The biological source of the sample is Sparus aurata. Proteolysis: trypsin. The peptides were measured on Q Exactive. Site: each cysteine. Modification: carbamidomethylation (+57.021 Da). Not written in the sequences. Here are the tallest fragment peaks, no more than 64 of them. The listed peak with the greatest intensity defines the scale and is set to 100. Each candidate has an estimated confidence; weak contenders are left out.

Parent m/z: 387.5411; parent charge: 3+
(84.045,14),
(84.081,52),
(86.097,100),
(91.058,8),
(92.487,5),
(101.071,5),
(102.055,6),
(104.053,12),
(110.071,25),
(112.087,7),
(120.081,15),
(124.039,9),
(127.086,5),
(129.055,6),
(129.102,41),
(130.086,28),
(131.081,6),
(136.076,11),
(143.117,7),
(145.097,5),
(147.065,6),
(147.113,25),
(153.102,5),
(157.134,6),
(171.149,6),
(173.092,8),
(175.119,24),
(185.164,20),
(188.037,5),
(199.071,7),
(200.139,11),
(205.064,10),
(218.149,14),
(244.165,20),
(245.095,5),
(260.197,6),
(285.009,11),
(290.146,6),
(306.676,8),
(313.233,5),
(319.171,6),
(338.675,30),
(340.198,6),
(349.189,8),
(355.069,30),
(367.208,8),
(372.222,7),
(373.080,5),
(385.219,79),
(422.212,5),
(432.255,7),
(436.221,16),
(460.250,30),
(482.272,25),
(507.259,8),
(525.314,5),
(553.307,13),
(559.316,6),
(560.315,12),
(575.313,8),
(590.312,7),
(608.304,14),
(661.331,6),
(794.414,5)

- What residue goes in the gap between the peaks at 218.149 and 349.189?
  Gap 131.040: methionine (M), residue mass 131.040.

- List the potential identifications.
  RLDPATASMAK
Confidence: firm
Other possibilities: n/a

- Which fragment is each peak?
  86.10 -> imm. L/I | 385.22 -> b3 | 84.08 -> imm. K-17 | 129.10 -> y1-18 | 130.09 -> y1-17 | 482.27 -> b4 | 147.11 -> y1 | 436.22 -> y4 | 608.30 -> y6 | 218.15 -> y2 | 553.31 -> b5 | 104.05 -> imm. M | 200.14 -> y2-18 | 367.21 -> b3-18 | 349.19 -> y3 | 507.26 -> y5 | 173.09 -> internal AT | 112.09 -> imm. R-17 | 319.17 -> b6-17^2 | 661.33 -> y7-18 | 145.10 -> internal AT-28 | 127.09 -> b2-17^2 | 525.31 -> a5 | 794.41 -> b8-18

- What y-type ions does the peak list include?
  y1, y2, y3, y4, y5 and y6.

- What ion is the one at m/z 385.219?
  mz=385.219; ion=b3; description=the first 3 residues (RLD), charge 1+

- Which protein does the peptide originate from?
  Long-chain specific acyl-CoA dehydrogenase, mitochondrial (ACADL, A0A671WYB1), residues 361 to 371.

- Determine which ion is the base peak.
  Peak at m/z 86.097, assigned imm. L/I: the immonium ion of leucine or isoleucine.